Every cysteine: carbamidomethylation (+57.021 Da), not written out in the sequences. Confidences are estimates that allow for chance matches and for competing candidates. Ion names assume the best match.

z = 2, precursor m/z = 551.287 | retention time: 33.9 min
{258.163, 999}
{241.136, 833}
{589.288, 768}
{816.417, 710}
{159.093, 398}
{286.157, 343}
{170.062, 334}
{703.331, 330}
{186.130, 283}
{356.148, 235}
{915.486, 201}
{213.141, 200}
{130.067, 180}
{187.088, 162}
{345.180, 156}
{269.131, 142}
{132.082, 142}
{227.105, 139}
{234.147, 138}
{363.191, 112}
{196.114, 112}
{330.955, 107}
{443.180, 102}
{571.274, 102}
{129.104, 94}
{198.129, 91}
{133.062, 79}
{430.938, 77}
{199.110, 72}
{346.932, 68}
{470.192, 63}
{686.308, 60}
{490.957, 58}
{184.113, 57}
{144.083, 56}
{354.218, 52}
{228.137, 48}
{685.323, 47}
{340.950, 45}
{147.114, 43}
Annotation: 129.104 (y1-H2O), 147.114 (y1), 159.093 (W immonium), 199.110 (int. PE-CO), 227.105 (int. PE), 228.137 (int. IN), 234.147 (y2), 258.163 (a2), 286.157 (b2), 345.180 (y3-H2O), 356.148 (int. PEE), 363.191 (y3), 443.180 (int. PEES), 470.192 (int. NPEE), 571.274 (y5-H2O), 589.288 (y5), 685.323 (y6-H2O), 686.308 (y6-NH3), 703.331 (y6), 816.417 (y7), 915.486 (y8)
Proposed peptides:
1. WVINPEESK | 99%
Mods: none
Explained intensity: 63%
Bonds covered: 7 of 8
Source protein: Glutamate-rich protein 6 (ERICH6, Q7L0X2)
Position in protein: 206-214
Organism: Homo sapiens
Observed mass: 1100.559 Da
Order not fixed by the main ion series: P5-E6

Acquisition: The sample material stems from Homo sapiens. Proteins were subjected to digestion with trypsin. Fragmentation by HCD.